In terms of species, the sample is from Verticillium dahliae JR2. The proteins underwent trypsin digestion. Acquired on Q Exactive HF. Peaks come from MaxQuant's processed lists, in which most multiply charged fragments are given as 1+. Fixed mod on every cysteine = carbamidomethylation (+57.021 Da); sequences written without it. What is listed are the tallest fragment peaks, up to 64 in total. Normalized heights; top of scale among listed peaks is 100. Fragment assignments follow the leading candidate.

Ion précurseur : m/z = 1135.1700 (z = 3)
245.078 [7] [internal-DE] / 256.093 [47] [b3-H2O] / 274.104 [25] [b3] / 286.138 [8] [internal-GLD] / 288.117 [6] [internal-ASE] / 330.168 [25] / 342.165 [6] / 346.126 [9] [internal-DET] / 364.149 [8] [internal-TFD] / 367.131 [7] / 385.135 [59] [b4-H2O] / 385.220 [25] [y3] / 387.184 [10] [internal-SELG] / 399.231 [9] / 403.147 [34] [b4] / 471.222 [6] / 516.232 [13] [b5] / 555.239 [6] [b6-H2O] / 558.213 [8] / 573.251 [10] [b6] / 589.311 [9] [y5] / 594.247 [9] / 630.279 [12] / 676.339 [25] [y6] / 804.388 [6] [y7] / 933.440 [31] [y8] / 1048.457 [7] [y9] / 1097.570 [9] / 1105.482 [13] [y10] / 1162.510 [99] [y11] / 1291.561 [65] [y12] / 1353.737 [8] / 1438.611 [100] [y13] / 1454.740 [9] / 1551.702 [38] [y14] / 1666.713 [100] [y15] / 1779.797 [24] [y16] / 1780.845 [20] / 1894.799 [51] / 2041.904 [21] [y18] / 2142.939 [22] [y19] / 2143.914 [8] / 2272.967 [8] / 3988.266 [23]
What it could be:
#1 DASELGLDETTETFDIDLFEGGDEQSGFHTK (prob. 0.99)
PTMs: none
Molecular formula: C146H215N35O59
Calculated monoisotopic mass: 3402.4899 Da
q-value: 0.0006
Protein's organism: Verticillium dahliae
Neutral mass: 3402.488 Da
Residues whose order the peaks leave open: D1-S3, L7-E12, F14-D15, G27-F28, H29-K31